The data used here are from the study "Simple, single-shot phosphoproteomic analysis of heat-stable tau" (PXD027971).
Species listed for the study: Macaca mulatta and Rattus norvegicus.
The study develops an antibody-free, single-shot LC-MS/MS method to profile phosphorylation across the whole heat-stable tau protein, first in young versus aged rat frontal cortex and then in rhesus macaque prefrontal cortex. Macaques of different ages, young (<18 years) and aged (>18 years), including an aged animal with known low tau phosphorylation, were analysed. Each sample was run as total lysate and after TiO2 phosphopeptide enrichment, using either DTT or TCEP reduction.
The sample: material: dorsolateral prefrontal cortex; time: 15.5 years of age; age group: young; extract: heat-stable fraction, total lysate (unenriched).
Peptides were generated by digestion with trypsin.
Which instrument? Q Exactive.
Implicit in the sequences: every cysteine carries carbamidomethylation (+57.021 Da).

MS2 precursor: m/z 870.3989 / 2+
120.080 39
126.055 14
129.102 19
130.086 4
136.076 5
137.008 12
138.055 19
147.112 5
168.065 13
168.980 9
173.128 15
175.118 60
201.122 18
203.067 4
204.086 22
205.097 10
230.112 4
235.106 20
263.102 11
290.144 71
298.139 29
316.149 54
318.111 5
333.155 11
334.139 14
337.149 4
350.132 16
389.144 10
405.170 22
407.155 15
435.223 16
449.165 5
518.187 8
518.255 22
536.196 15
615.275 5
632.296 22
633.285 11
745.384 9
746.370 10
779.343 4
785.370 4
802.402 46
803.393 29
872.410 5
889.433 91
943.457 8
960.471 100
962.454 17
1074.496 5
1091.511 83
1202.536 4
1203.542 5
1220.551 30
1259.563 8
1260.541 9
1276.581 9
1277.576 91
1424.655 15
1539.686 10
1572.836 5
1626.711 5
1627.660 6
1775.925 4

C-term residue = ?
That is arginine (R).

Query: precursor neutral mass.
1738.783 Da, which is the difference m/z − 1.00728 multiplied by 2.

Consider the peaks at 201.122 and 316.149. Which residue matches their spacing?
Observed 115.027, residue mass 115.027, matched to aspartate (D).

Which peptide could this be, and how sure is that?
- ISDFGQ[Deamidated]MASGLNIDDR (prob. 99%)

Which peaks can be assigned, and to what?
120.080 immonium F | 173.128 a2 | 175.118 y1 | 201.122 b2 | 203.067 int SD | 205.097 int FG | 235.106 int DF-CO | 263.102 int DF | 290.144 y2 | 298.139 b3-H2O | 316.149 b3 | 318.111 int GQ[Deamidated]M | 334.139 int FGQ[Deamidated] | 350.132 int SDF | 405.170 y3 | 407.155 int SDFG | 449.165 int DFGQ[Deamidated] | 518.255 y4 | 615.275 y5-NH3 | 632.296 y5 | 745.384 y6 | 785.370 y7-NH3 | 802.402 y7 | 872.410 y8-NH3 | 889.433 y8 | 960.471 y9 | 1091.511 y10 | 1202.536 y11-H2O | 1203.542 y11-H2O M+1 | 1220.551 y11 | 1259.563 y12-H2O | 1260.541 y12-NH3 | 1277.576 y12 | 1424.655 y13 | 1626.711 y15

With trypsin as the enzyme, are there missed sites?
Zero missed sites.

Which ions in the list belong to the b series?
b2 and b3.